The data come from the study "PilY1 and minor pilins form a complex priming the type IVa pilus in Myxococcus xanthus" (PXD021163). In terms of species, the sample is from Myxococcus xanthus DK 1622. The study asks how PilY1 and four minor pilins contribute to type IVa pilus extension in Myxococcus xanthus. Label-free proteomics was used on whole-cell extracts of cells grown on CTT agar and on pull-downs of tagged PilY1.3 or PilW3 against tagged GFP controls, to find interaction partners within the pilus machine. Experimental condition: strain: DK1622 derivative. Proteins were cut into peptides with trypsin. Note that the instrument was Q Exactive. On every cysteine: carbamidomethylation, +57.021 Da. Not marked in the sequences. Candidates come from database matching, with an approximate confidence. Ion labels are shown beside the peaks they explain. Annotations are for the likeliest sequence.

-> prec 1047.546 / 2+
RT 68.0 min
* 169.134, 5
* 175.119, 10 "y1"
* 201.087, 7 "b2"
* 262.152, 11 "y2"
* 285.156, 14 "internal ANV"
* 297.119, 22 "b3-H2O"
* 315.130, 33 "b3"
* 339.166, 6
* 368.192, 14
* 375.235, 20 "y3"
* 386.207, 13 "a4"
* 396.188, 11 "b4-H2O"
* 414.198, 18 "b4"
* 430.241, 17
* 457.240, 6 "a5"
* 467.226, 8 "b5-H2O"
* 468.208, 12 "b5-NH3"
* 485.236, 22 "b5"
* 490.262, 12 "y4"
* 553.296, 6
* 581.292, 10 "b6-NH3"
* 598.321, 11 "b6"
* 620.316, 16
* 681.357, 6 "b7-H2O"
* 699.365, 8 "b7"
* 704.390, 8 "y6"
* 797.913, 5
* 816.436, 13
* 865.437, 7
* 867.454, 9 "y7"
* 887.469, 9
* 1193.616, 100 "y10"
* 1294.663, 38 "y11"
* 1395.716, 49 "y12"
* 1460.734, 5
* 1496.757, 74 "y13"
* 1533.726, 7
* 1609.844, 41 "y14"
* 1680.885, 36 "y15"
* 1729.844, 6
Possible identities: {"EANVALTTTPTQYTIDISR": "probable"}
Formula: C90H148N24O33
Share of listed intensity explained: 84%
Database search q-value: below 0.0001
Protein match: Conserved domain protein (MXAN_6548, Q1CY53)
Protein positions: 266-284
Protein's organism: Myxococcus xanthus